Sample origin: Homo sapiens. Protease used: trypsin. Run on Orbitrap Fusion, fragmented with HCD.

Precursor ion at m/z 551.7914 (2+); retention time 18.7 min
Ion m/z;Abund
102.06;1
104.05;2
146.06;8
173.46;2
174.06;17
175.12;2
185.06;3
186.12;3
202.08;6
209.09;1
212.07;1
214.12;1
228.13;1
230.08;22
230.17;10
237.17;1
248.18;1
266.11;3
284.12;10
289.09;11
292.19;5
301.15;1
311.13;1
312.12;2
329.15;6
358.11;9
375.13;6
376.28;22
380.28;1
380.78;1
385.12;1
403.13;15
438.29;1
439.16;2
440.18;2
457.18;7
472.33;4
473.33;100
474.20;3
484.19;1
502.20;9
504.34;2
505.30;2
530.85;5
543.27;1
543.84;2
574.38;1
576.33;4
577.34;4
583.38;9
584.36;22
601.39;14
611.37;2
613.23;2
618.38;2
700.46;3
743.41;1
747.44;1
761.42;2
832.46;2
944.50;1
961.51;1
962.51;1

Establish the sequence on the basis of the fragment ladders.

The precursor is at m/z 551.7914, its charge is 2+, and its neutral mass is 1101.568 Da.

Beginning at water plus a proton (19.018), read the y ions from the C-terminus:
y1 376.28: +357.26 = K(+229.16)
y2 473.33: +97.05 = P
y3 601.39: +128.06 = Q
y4 700.46: +99.07 = V
MH+ - last y ion: 402.12 = a gap, left open

b ions: N-terminus first, starting mass one proton (1.007):
b1 174.06: +173.05 = M with the terminal +42.01
b2 289.09: +115.03 = D
b3 403.13: +114.04 = N
b4 502.20: +99.07 = V
From: last b ion; to: whole peptide (MH+ - H2O); difference: 582.36 = a gap, left open

The peptide assignment is (+42.01)-MDNVQPK(+229.16), for which the calculated mass is 1101.569 Da.

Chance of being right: 0.99
Peaks accounted for: 104.05: immonium M, 146.06: a1, 174.06: b1, 186.12: internal NV-CO, 202.08: internal DN-CO, 214.12: internal NV, 228.13: internal VQ, 230.08: internal DN, 230.17: intact tag, 289.09: b2, 329.15: internal DNV, 375.13: a3, 376.28: y1, 385.12: b3-H2O, 403.13: b3, 473.33: y2, 474.20: a4, 484.19: b4-H2O, 502.20: b4, 543.27: p-NH3^2, 583.38: y3-H2O, 584.36: y3-NH3, 601.39: y3, 613.23: b5-NH3, 700.46: y4